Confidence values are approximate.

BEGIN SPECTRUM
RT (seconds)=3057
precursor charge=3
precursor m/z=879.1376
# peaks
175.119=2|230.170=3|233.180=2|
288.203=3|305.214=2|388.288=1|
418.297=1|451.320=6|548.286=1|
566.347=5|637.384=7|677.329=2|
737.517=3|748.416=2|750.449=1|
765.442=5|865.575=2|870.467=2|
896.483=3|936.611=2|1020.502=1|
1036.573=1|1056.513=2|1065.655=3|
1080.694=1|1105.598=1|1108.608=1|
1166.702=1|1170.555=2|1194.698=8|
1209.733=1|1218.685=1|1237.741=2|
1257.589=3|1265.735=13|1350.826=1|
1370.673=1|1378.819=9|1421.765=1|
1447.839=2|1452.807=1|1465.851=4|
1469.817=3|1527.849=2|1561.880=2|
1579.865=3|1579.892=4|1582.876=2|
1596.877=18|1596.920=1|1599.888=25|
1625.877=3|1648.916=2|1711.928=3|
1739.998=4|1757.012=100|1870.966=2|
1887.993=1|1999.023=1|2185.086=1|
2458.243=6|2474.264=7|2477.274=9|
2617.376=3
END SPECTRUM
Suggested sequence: [+304.2071]-K[+304.2071]QAEEALSNC[+57.0215]MQADK[+304.2071] 99%
Modifications: a TMTpro tag on the N-terminus, a TMTpro tag on K1, carbamidomethylation on C10 and a TMTpro tag on K15
Chemical formula: C92[13C]21H190N24[15N]6O36S2
Theoretical neutral mass: 2634.3927 Da
Error: -0.7 ppm
Intensity explained: 32%
Source protein: Janus kinase and microtubule-interacting protein 1 (Jakmip1, Q3SWS9)
Protein's organism: Rattus norvegicus
Precursor neutral mass: 2634.391 Da
Peak identities: 305.214 is intact tag; 451.320 is y1; 566.347 is y2; 637.384 is y3; 677.329 is y9-NH3^2; 737.517 is b1; 748.416 is y4-NH3; 765.442 is y4; 865.575 is b2; 870.467 is b10^2; 896.483 is y5; 936.611 is b3; 1056.513 is y6; 1065.655 is b4; 1166.702 is a5; 1170.555 is y7; 1194.698 is b5; 1237.741 is a6; 1257.589 is y8; 1265.735 is b6; 1350.826 is a7; 1370.673 is y9; 1378.819 is b7; 1447.839 is b8-H2O; 1465.851 is b8; 1561.880 is b9-H2O; 1579.892 is b9; 1870.966 is b11; 1999.023 is b12; 2185.086 is b14

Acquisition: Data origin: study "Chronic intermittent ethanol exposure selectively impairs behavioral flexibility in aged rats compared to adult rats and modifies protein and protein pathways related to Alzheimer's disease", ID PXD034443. The analysed material came from Rattus norvegicus. Sample conditions: material: hippocampus; time: aged (70 weeks old at start); tmt mix: ethanol gavage and water gavage rats; fraction: 2. The proteins had been digested by trypsin. Acquisition was done on Q Exactive HF.